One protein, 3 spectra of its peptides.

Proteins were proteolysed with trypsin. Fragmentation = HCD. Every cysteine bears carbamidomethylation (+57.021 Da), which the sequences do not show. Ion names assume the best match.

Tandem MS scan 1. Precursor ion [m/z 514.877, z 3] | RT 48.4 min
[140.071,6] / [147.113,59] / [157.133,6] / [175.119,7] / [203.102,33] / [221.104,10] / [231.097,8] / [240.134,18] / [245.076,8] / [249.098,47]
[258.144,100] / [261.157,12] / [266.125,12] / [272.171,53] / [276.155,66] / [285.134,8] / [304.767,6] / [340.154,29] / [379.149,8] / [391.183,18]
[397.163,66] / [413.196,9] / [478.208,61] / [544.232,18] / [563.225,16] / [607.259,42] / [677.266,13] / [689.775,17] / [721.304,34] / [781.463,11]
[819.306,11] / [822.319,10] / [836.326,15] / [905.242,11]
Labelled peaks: 147.113 y1 | 231.097 y4-NH3^2 | 245.076 internal-DE | 258.144 y2-H2O | 266.125 internal-QH | 276.155 y2 | 285.134 internal-HF | 379.149 b3-H2O | 391.183 y3 | 397.163 b3 | 478.208 y4 | 544.232 b4 | 563.225 internal-HFYD | 607.259 y5 | 721.304 y6 | 819.306 y7-NH3 | 822.319 b6 | 836.326 y7
Top hit: MQHFYDNESDEK
How sure: confident, 99%

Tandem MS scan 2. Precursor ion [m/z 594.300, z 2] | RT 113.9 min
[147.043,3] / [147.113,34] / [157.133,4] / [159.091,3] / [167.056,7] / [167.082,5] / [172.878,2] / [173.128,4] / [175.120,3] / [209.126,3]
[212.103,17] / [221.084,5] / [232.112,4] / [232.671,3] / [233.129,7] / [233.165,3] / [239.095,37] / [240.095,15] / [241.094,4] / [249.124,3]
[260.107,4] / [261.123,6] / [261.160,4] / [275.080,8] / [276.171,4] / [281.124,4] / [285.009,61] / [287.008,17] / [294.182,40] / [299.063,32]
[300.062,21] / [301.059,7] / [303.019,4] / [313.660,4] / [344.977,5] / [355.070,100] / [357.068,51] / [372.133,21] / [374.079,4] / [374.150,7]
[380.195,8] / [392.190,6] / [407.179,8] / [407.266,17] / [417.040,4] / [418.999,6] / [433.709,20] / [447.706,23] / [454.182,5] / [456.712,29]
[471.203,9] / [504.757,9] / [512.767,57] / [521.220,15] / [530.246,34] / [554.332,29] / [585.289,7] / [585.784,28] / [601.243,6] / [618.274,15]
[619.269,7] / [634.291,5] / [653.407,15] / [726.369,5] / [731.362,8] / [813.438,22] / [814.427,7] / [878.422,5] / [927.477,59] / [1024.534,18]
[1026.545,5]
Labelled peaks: 147.113 y1 | 233.129 a2 | 261.123 b2 | 276.171 y2-H2O | 294.182 y2 | 372.133 internal-PNC | 374.150 internal-NCV | 407.179 internal-CVF | 407.266 y3 | 471.203 internal-PNCV | 512.767 y8^2 | 521.220 internal-NCVF | 554.332 y4 | 585.289 parent-H2O^2 | 585.784 parent-NH3^2 | 618.274 internal-PNCVF | 653.407 y5 | 813.438 y6 | 927.477 y7 | 1024.534 y8
Top hit: YPNCVFLFK
How sure: confident, 99%

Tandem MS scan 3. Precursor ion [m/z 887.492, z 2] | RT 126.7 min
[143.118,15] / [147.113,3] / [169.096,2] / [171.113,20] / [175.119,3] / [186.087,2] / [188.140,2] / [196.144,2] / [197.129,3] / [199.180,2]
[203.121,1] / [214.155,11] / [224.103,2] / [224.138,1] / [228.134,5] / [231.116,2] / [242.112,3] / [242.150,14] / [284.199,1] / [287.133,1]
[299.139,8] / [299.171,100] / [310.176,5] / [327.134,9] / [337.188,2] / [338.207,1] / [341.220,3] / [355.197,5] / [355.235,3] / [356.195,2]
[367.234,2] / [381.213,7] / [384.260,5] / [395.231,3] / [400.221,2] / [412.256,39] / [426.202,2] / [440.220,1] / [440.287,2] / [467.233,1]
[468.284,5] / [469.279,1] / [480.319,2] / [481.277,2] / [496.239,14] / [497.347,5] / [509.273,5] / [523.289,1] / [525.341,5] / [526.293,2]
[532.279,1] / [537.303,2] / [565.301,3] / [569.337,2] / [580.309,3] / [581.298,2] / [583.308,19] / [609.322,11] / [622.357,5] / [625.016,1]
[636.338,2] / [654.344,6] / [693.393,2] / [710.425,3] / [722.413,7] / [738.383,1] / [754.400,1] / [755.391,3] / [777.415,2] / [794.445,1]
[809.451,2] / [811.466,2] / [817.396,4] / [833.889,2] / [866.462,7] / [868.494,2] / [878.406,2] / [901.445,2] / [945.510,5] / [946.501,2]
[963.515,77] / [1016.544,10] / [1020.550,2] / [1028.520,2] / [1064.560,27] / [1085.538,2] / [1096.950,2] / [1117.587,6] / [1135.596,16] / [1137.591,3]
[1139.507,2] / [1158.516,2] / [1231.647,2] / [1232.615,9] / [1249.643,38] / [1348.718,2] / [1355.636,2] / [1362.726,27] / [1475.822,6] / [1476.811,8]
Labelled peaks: 143.118 a2 | 147.113 y1 | 171.113 b2 | 186.087 internal-NA | 214.155 internal-IQ-CO | 224.103 internal-PGS-H2O | 228.134 internal-IN | 242.112 internal-PGS | 242.150 internal-IQ | 287.133 internal-NAT | 299.171 b3 | 310.176 y2 | 341.220 internal-IIN | 355.197 internal-PGSL | 355.235 internal-IQI | 381.213 y3 | 384.260 a4 | 395.231 b4-NH3 | 400.221 internal-INAT | 412.256 b4 | 468.284 internal-PGSLL | 469.279 internal-QIIN | 496.239 y4 | 497.347 a5 | 525.341 b5 | 583.308 internal-PGSLLD | 609.322 y5 | 622.357 b6-NH3 | 693.393 b7-NH3 | 710.425 b7 | 722.413 y6 | 794.445 b8-NH3 | 811.466 b8 | 866.462 y8 | 945.510 y9-H2O | 963.515 y9 | 1064.560 y10 | 1117.587 y11-H2O | 1135.596 y11 | 1232.615 y12-NH3 | 1249.643 y12 | 1362.726 y13 | 1475.822 y14
Top hit: GIQIINATPGSLLDAYK
How sure: confident, 99%

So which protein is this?
6-hydroxymethylpterin diphosphokinase MptE-like domain-containing protein (Bd1677, Q6MMF6, Bdellovibrio bacteriovorus).

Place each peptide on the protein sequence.
YPNCVFLFK (114-122), MQHFYDNESDEK (200-211), GIQIINATPGSLLDAYK (240-256).

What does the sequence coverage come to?
15% of the sequence (38 out of 261 residues).